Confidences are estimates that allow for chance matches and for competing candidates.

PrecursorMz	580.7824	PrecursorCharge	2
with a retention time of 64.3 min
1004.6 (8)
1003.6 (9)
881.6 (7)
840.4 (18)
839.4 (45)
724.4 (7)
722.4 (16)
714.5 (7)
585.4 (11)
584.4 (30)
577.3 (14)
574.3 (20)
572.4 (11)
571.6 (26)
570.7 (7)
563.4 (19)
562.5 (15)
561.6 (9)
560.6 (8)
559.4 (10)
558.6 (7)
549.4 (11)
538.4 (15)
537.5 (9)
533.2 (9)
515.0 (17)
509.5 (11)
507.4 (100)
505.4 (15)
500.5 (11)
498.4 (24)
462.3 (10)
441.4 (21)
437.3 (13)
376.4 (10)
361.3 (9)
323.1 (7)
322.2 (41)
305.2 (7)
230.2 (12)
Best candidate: (tmt)-MTDFDRF [almost certain, 99%]
Formula: C49[13C]4H78N11[15N]O15S
Calculated monoisotopic mass: 1159.5535 Da
Error: -2.8 ppm
Matched intensity: 42%
Protein: Large ribosomal subunit protein eL14 (RPL14, P50914)
Observed mass: 1159.550 Da
Specificity: one end was not made by the enzyme
Fragment assignments: 305.2 = y2-NH3, 322.2 = y2, 361.3 = b1, 437.3 = y3, 462.3 = b2, 498.4 = b6^2, 549.4 = a3, 559.4 = b3-H2O, 571.6 = prec-H2O^2, 577.3 = b3, 584.4 = y4, 585.4 = y4+i, 724.4 = b4, 839.4 = b5, 840.4 = b5+i

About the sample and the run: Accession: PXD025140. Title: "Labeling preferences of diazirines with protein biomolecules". Organism of origin: Homo sapiens. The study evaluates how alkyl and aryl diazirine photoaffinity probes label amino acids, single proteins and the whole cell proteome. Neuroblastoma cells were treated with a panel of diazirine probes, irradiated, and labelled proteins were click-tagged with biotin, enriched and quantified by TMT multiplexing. The enzyme used for digestion was trypsin. Tandem mass spectra were obtained on Orbitrap Fusion by means of CID fragmentation. The fragment scans are low resolution (about ±0.5 m/z).